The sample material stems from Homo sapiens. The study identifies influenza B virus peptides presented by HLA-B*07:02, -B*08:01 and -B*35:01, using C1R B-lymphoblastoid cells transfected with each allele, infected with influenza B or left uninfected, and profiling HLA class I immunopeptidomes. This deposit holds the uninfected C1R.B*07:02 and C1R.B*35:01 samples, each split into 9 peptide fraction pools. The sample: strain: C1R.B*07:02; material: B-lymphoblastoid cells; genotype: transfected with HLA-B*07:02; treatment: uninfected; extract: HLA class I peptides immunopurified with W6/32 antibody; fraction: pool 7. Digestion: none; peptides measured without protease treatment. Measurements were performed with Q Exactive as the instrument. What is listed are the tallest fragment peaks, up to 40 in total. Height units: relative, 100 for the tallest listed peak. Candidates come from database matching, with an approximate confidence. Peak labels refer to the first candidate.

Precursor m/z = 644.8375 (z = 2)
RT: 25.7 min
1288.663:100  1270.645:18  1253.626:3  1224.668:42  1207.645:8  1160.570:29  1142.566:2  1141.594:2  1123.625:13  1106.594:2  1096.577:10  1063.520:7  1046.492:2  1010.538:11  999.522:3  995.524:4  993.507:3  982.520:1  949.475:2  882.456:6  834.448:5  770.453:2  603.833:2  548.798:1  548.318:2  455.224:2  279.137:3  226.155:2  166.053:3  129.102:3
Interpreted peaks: y1 = 166.053; y2 = 279.137; y7 = 834.448; y8 = 949.475; y9 = 1063.520; y10 = 1160.570; b2 = 226.155; b4 = 455.224; b9 = 1010.538; b10 = 1123.625; y7-CH4SO = 770.453; y9-CH4SO = 999.522; y9-NH3 = 1046.492; y10-CH4SO = 1096.577; y10-H2O = 1142.566; b9-NH3 = 993.507; b10-NH3 = 1106.594; parent = 1288.663
Ranking:
- KPNDSRALQLM(ox) - 99%
Mods: oxidation on M11 | Molecular formula: C53H93N17O18S | Calculated monoisotopic mass: 1287.6605 Da | Precursor mass error: -0.1 ppm | Share of listed intensity explained: 69% | Bonds covered: 6 of 10 | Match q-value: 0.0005 | Protein: Probable tRNA(His) guanylyltransferase (THG1L, Q9NWX6) | Precursor neutral mass: 1287.660 Da